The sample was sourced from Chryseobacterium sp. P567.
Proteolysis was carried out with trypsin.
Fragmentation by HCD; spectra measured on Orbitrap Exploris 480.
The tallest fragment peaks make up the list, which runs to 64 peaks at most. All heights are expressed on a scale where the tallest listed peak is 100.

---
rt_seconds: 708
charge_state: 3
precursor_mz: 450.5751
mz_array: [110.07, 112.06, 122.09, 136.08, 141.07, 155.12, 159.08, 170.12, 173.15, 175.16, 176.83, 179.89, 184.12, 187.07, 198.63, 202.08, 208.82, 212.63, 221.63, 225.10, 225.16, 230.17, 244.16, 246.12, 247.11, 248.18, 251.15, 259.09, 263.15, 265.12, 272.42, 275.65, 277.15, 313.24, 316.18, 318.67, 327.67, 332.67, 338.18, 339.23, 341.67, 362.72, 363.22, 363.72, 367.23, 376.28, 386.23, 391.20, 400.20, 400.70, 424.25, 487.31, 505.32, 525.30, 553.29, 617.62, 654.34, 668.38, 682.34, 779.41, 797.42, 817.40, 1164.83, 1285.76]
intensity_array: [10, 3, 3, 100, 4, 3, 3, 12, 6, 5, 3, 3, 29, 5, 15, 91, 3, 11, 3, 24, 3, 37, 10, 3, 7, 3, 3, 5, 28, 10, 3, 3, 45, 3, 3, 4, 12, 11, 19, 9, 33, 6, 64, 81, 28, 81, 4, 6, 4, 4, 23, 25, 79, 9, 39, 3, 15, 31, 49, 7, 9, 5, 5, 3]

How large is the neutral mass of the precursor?
1348.703 Da = 3 × (m/z − 1.00728).

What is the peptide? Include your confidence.
1. [TMT6plex]-HGEEYEK[TMT6plex] - 99%

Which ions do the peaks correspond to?
110.07 imm H; 136.08 imm Y; 159.08 internal-GE-CO; 184.12 b1++; 187.07 internal-GE; 212.63 b2++; 230.17 tag ion; 244.16 y2-H2O++; 259.09 internal-EE; 277.15 b3++; 332.67 b4-H2O++; 339.23 a1; 341.67 b4++; 367.23 b1; 376.28 y1; 424.25 b2; 487.31 y2-H2O; 505.32 y2; 525.30 a3; 553.29 b3; 654.34 a4; 668.38 y3; 682.34 b4; 779.41 y4-H2O; 797.42 y4

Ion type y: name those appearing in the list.
y1, y2, y3 and y4.